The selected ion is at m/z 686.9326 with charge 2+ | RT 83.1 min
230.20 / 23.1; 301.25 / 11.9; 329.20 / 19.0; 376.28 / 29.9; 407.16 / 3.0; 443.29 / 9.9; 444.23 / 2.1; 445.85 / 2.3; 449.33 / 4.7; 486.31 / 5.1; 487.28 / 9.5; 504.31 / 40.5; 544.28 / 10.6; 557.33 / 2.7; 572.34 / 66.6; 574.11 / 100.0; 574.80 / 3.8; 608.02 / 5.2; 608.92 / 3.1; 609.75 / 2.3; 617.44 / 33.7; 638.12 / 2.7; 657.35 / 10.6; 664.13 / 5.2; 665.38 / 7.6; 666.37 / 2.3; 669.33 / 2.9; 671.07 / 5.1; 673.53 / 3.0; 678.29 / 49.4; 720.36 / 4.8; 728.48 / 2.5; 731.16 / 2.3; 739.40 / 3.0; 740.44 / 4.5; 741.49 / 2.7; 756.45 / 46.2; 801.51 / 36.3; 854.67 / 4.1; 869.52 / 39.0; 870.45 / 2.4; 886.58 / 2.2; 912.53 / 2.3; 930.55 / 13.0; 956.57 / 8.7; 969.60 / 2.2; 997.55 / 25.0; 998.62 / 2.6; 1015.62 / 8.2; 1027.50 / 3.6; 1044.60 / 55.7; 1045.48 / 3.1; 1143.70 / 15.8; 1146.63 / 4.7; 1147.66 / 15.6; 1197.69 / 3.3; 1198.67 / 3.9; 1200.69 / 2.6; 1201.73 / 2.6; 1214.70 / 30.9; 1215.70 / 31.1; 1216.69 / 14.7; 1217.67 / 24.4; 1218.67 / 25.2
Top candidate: (tmt)-VNELAIQK(tmt)
How sure: very strong
Next best: none close
Formula: C56[13C]8H111N13[15N]2O17
Precursor error: +1.1 ppm
Cleavages seen: 6 of 7
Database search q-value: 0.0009
From protein: Phosphatidylinositol 4,5-bisphosphate 3-kinase catalytic subunit beta isoform (PIK3CB, P42338)
Location: 223-230
Observed mass: 1371.851 Da
Order not fixed by the main ion series: L4-A5
Peak labels: {"572.34": "b3+", "1044.60": "y7+", "678.29": "parent-H2O++", "756.45": "b5+", "504.31": "y2+", "869.52": "b6+", "801.51": "y5+", "617.44": "y3+", "376.28": "y1+", "997.55": "b7+", "329.20": "b1+", "930.55": "y6+", "301.25": "a1+", "657.35": "a4+", "544.28": "a3+", "443.29": "b2+", "487.28": "y2-NH3+", "486.31": "y2-H2O+", "1027.50": "y7-NH3+", "1045.48": "y7+ 13C", "739.40": "b5-NH3+", "998.62": "b7+ 13C", "728.48": "a5+", "870.45": "b6+ 13C", "912.53": "y6-H2O+", "969.60": "a7+", "444.23": "b2+ 13C"}

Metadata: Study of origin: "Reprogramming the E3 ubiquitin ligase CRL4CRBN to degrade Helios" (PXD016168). Material from Homo sapiens was analysed. Experimental condition: run type: fraction series; strain: Jurkat; material: cells; health: T-cell acute lymphoblastic leukemia cell line; time: 4 hours; tmt channels: vehicle (DMSO) x3, ALV1 1 µM, ALV2 1 µM; fraction: 7. Proteins were digested with trypsin. Instrument: Orbitrap Fusion Lumos (fragmentation by CID). Fragment m/z values are accurate only to about 0.5.